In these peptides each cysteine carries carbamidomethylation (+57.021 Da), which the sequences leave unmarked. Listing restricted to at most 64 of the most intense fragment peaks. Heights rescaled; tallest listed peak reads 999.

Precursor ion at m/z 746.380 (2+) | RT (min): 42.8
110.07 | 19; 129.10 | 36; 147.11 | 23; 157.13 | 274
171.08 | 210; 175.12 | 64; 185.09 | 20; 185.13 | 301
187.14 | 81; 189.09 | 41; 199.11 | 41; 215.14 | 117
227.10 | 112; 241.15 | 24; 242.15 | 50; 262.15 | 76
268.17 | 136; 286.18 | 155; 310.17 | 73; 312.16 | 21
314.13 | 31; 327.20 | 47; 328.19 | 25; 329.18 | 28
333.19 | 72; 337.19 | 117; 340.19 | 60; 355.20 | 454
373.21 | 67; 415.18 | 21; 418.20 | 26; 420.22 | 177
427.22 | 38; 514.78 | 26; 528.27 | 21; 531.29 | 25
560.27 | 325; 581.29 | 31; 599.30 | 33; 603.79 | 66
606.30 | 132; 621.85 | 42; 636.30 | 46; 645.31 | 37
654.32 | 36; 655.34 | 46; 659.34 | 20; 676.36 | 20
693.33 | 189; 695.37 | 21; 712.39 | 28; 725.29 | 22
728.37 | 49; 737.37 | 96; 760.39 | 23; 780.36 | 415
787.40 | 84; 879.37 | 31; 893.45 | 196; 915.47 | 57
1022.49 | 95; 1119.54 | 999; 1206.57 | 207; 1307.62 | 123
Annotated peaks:
mz,ion
175.12,y1
262.15,y2
333.19,y3
420.22,y4
606.30,y5
693.33,y6
780.36,y7
893.45,y8
1022.49,y9
1119.54,y10
560.27,y10^2+
1206.57,y11
603.79,y11^2+
1307.62,y12
654.32,y12^2+
185.13,b2
286.18,b3
373.21,b4
599.30,b6
712.39,b7
645.31,y12-H2O^2+
268.17,b3-H2O
355.20,b4-H2O
581.29,b6-H2O
157.13,a2
737.37,p-H2O^2+
171.08,int(TS-H2O)
185.09,int(SP)
187.14,int(LT-CO)
189.09,int(TS)
199.11,int(PE-CO)
215.14,int(LT)
227.10,int(PE)
314.13,int(SPE)
340.19,int(PEL)
415.18,int(TSPE)
427.22,int(SPEL)
Matches:
  ALTSPELSSWSASR	fairly confident, 90%
Modified residues: none | Chemical formula: C64H102N18O23 | Monoisotopic mass: 1490.7365 Da | Explained intensity: 84% | Bonds covered: 12 of 13 | Organism: Homo sapiens | Residues the ladder does not order: A1-L2

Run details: This one is from Homo sapiens. The experiment used HCD for fragmentation.